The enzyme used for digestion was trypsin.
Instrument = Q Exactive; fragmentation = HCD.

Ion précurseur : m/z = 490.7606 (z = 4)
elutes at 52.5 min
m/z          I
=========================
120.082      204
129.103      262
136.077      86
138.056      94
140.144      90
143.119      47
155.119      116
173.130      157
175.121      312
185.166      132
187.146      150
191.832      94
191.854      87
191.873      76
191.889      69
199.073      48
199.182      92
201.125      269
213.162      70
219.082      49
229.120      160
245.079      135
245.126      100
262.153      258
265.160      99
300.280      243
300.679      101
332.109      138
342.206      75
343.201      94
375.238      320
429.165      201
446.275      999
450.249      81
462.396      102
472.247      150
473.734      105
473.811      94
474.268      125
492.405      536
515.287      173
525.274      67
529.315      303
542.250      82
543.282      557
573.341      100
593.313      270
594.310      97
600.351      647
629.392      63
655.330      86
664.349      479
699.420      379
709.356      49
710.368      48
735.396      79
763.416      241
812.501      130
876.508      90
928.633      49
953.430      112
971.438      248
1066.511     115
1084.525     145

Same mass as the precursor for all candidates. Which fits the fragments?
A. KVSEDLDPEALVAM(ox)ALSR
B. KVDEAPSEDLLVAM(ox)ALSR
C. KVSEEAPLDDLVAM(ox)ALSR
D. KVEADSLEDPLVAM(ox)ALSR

The answer is B, KVDEAPSEDLLVAM(ox)ALSR.

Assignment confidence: 0.99
Fragment matches: 175.121 (y1) | 262.153 (y2) | 375.238 (y3) | 446.275 (y4) | 593.313 (y5) | 664.349 (y6) | 763.416 (y7) | 876.508 (y8) | 343.201 (b3) | 472.247 (b4) | 543.282 (b5) | 971.438 (b9) | 1084.525 (b10) | 245.126 (y2-17) | 529.315 (y5-64) | 600.351 (y6-64) | 699.420 (y7-64) | 812.501 (y8-64) | 525.274 (b5-18) | 709.356 (b7-18) | 953.430 (b9-18) | 1066.511 (b10-18) | 515.287 (a5) | 173.130 (internal LS-28) | 185.166 (internal LV-28) | 201.125 (internal LS) | 213.162 (internal LV) | 219.082 (internal AM(ox)) | 229.120 (internal DL) | 245.079 (internal DE) | 332.109 (internal SED) | 342.206 (internal DLL) | 429.165 (internal PSED) | 542.250 (internal PSEDL)